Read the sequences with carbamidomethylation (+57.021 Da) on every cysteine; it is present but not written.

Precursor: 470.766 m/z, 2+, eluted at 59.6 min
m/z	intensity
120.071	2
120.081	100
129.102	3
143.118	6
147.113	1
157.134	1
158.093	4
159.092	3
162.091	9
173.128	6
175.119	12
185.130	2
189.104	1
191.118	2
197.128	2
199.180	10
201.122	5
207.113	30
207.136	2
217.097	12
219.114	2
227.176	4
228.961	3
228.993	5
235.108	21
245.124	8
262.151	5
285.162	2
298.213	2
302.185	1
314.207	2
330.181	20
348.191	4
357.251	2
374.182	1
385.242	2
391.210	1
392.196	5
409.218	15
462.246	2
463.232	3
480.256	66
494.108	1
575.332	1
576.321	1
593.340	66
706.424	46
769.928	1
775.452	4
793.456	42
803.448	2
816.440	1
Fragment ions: y1 175.12, y2 262.15, y3 409.22, y4 480.26, y5 593.34, y6 706.42, y7 793.46, b2 235.11, b3 348.19, y1-NH3 158.09, y2-NH3 245.12, y3-H2O 391.21, y3-NH3 392.20, y4-H2O 462.25, y4-NH3 463.23, y5-H2O 575.33, y7-H2O 775.45, b2-H2O 217.10, b3-H2O 330.18, a2 207.11, int. LA-CO 157.13, int. SL-CO 173.13, int. LA 185.13, int. AF-CO 191.12, int. LL-CO 199.18, int. SL 201.12, int. AF 219.11, int. LL 227.18, int. LLA 298.21, int. SLL 314.21, int. SLLA 385.24, imm F 120.08
Suggested sequence: FSLLAFSR
ID confidence: firm
Mods: none
Molecular formula: C45H69N11O11
Theoretical neutral mass: 939.5178 Da
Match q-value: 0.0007
Neutral mass: 939.517 Da

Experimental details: Sample details: organism: Metallosphaera javensis; material: whole cells; treatment: none (host monoculture). Digestion protease: trypsin. Mass spectrometer Orbitrap Exploris 480, fragmentation HCD.